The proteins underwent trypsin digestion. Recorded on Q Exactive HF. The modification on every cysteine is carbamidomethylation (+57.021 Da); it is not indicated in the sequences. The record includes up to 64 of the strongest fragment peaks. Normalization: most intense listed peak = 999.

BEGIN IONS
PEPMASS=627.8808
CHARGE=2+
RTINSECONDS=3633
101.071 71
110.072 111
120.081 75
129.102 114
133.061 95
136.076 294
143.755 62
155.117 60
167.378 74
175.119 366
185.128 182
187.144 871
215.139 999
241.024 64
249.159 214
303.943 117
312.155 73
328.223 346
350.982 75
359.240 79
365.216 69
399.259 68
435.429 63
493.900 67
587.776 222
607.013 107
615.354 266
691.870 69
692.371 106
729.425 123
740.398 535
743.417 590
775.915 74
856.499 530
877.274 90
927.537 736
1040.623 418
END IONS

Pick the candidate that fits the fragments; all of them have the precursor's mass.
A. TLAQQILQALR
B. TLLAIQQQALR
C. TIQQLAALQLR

(B)
Counting the matched b and y ions gives 4 for A, 10 for B and 3 for C.

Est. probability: 0.99
Annotation: 101.07 imm(Q); 175.12 y1; 185.13 internal-LA; 187.14 a2; 215.14 b2; 328.22 b3; 359.24 y3; 399.26 b4; 615.35 y5; 743.42 y6; 856.50 y7; 927.54 y8; 1040.62 y9